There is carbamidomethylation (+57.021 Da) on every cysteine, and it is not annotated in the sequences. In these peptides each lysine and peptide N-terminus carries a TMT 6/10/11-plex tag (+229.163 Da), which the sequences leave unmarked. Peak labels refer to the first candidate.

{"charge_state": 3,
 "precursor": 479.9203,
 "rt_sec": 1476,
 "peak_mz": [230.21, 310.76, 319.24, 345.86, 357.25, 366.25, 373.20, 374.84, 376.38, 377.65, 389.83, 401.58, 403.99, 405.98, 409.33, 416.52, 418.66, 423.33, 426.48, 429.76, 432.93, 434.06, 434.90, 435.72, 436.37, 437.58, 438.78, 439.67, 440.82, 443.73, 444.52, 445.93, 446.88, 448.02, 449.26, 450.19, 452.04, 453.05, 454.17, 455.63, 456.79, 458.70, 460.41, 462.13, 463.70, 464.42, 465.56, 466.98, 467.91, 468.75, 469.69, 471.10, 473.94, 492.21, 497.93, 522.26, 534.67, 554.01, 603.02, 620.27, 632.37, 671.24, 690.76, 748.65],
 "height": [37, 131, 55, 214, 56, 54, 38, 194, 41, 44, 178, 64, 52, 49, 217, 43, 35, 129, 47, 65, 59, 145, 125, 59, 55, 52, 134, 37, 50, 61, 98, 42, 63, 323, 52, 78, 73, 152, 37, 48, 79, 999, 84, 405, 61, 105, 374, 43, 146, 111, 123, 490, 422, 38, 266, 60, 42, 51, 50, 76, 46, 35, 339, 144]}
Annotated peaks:
m/z 409.33: y3 +PHR
m/z 690.76: y6 +PAL
m/z 345.86: y6²⁺
m/z 473.94: y8²⁺ +QQ
m/z 748.65: b4
m/z 423.33: b5²⁺ +P
m/z 458.70: b6²⁺ +A
m/z 464.42: a2
Candidates:
1. M(+15.99)DQQPALPHR | very strong, 99%
PTMs: oxidation on M1; Molecular formula: C58[13C]4H101N18[15N]O18S; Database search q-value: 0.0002; Order taken from the database: M1-D2, P8-R10

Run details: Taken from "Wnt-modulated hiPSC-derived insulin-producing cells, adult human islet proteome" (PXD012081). Sample species: Homo sapiens. Sample details: run type: fraction series; material: hiPSC-derived pancreatic endocrine cells and adult pancreatic islets (mixed in TMT pool); extract: basic pH reversed-phase peptide fraction. Proteins were digested with trypsin. Instrument: Orbitrap Fusion; fragmentation: CID. The fragment scans are low resolution (about ±0.5 m/z).